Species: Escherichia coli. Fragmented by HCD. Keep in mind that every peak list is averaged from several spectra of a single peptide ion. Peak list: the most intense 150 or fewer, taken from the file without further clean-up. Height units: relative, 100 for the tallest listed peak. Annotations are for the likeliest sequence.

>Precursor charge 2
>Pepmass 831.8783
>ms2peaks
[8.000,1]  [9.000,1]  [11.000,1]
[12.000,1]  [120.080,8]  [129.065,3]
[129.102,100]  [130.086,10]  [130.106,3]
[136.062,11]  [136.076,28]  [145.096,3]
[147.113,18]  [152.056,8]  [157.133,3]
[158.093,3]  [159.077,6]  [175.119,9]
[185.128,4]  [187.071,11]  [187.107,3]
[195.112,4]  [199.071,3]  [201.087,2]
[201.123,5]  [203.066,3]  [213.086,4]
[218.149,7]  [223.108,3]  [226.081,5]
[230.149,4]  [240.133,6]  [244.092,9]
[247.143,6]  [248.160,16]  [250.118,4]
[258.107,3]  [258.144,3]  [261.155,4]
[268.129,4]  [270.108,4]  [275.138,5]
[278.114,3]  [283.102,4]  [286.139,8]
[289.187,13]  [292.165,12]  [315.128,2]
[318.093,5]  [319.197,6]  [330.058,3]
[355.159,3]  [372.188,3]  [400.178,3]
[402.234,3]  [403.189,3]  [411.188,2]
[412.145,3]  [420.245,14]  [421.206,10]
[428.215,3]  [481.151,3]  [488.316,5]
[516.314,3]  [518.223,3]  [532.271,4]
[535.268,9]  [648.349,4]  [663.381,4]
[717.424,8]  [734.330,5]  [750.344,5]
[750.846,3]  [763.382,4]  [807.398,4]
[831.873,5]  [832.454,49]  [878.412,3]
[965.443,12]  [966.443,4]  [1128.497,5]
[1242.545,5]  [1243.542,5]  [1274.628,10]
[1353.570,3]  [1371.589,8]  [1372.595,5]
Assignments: y1 +K 147.113, y2 +T 248.160, y3 +A 319.197, y4 +T 420.245, y6 +ID 648.349, y7 +D 763.382, y8 +D 878.412, y9 +S 965.443, y11 +NY 1242.545, y12 +E 1371.589, y13++ +K 750.344, b2 +YK 292.165, b3 +E 421.206, b9 1128.497, y1-H2O 129.102, y1-NH3 130.086, y2-H2O 230.149, y4-H2O 402.234, y12-H2O 1353.570, b2-NH3 275.138, b4-NH3 518.223, parent++ 831.873, int(SDD) 318.093, int(KEN) 372.188, int(YSDD) 481.151, Y immonium 136.076, y1-H2O iso1 130.106, y13++ iso1 750.846, y9 iso1 966.443, y11 iso1 1243.542, y12 iso1 1372.595
Candidates, best first: {"YKENYSDDIDTATK": "very high, 99%"}
Modifications: none | Calculated mass: 1661.7421 Da | Order not shown by the fragments: N4-Y5